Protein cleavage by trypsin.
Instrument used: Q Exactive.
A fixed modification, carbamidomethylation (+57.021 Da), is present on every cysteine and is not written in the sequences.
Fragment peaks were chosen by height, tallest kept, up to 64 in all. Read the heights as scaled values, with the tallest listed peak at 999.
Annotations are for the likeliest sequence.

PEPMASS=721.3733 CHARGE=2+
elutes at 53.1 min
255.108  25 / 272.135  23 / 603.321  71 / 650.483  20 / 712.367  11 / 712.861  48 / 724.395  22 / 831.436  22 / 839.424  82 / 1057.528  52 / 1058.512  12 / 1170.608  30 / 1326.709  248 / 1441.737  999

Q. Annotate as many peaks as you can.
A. 603.321 -> y5 | 831.436 -> y7 +LD | 1057.528 -> y9 +PE | 1170.608 -> y10 +L | 1326.709 -> y11 +R | 272.135 -> b2 +DR | 724.395 -> b6 | 839.424 -> b7 +D | 255.108 -> b2-NH3 | 712.367 -> prec-H2O++ | 712.861 -> prec-NH3++ | 1441.737 -> prec

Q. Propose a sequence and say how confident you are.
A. DRLPELDVTNNR, near certain

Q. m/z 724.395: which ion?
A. For m/z 724.395, the assignment is b6: the first 6 residues (DRLPEL), charge 1+.